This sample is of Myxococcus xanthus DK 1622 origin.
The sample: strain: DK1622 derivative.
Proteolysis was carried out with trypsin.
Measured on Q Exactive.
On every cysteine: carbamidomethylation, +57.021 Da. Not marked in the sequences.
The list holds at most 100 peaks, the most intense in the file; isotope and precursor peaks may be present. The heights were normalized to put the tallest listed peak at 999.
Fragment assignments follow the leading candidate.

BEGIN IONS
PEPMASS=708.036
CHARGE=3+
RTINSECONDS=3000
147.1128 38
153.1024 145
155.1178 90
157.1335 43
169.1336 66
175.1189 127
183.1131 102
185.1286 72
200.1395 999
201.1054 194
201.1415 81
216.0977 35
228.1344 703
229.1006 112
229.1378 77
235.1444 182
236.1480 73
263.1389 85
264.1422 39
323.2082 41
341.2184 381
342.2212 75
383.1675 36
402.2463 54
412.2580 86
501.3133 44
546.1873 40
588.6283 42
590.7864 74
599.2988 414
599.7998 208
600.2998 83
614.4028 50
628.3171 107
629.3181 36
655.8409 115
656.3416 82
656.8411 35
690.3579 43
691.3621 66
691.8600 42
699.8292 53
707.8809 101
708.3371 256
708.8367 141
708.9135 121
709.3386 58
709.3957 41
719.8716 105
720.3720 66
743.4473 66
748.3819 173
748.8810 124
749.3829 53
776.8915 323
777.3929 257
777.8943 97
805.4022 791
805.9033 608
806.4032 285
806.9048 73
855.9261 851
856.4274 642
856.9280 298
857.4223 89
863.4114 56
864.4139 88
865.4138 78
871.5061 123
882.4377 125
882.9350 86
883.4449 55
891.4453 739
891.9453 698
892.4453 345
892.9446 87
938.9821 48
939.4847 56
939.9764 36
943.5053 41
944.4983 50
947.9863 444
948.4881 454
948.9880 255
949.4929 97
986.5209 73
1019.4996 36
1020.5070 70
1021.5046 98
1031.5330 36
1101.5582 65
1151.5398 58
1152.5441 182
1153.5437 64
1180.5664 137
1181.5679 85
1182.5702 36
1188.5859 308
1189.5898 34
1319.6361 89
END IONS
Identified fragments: 157.1335 [LA-CO internal], 175.1189 [y1], 185.1286 [LA internal], 200.1395 [a2], 201.1415 [a2+i], 216.0977 [TGG internal], 228.1344 [b2], 229.1378 [b2+i], 323.2082 [b3-H2O], 341.2184 [b3], 342.2212 [b3+i], 412.2580 [b4], 590.7864 [y13-NH3²⁺], 599.2988 [y13²⁺], 599.7998 [y13²⁺+i], 600.2998 [y13²⁺+2i], 628.3171 [y8], 629.3181 [y8+i], 655.8409 [y14²⁺], 656.3416 [y14²⁺+i], 656.8411 [y14²⁺+2i], 691.3621 [y15²⁺], 691.8600 [y15²⁺+i], 719.8716 [y16²⁺], 720.3720 [y16²⁺+i], 748.3819 [y17²⁺], 748.8810 [y17²⁺+i], 749.3829 [y17²⁺+2i], 776.8915 [y18²⁺], 777.3929 [y18²⁺+i], 777.8943 [y18²⁺+2i], 805.4022 [y19²⁺], 805.9033 [y19²⁺+i], 806.4032 [y19²⁺+2i], 806.9048 [y19²⁺+3i], 855.9261 [y20²⁺], 856.4274 [y20²⁺+i], 856.9280 [y20²⁺+2i], 857.4223 [y20²⁺+3i], 882.4377 [y21-H2O²⁺], 882.9350 [y21-H2O²⁺+i], 891.4453 [y21²⁺], 891.9453 [y21²⁺+i], 892.4453 [y21²⁺+2i], 892.9446 [y21²⁺+3i], 938.9821 [y22-H2O²⁺], 939.4847 [y22-H2O²⁺+i], 947.9863 [y22²⁺], 948.4881 [y22²⁺+i], 948.9880 [y22²⁺+2i], 949.4929 [y22²⁺+3i], 1180.5664 [y13-NH3], 1181.5679 [y13-NH3+i], 1182.5702 [y13-NH3+2i]
Top hit: NILATGGGGALPGMQRPGGGAGGR (confidence 99%)
PTMs: none | Monoisotopic mass: 2121.0862 Da | Share of listed intensity explained: 76% | Stretches of unproven order: N1-I2, P12-R16, P17-G23